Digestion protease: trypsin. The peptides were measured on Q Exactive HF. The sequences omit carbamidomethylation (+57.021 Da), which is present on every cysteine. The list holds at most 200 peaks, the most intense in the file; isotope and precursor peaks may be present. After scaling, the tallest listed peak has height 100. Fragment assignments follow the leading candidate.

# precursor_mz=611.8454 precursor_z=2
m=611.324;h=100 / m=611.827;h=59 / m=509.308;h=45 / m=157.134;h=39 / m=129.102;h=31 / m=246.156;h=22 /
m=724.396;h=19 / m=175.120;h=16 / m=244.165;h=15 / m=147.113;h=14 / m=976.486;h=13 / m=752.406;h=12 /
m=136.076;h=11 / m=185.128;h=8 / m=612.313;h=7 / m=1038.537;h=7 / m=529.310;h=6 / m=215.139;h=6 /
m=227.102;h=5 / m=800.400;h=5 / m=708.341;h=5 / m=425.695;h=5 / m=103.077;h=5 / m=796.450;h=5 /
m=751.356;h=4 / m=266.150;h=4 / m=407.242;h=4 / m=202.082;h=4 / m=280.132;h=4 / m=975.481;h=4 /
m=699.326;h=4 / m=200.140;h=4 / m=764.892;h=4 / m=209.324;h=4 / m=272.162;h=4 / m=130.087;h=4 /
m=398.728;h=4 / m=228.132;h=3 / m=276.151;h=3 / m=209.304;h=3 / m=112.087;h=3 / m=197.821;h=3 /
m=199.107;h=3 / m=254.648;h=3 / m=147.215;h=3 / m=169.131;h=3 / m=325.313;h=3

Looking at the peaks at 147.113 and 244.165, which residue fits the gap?
The observed gap, 97.052, agrees with the residue mass of proline (P), 97.053.

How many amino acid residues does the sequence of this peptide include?
12 amino acid residues.

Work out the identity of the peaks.
  147.113 y1
  244.165 y2
  509.308 y5
  724.396 y7
  1038.537 y10
  185.128 b2
  272.162 b3
  129.102 y1-H2O
  130.087 y1-NH3
  157.134 a2
  200.140 int. NL-CO
  202.082 int. SN
  215.139 int. LT
  228.132 int. NL
  266.150 int. PPA

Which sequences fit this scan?
AISNLTNPPAPK
ID confidence: 0.99
Not ruled out: none close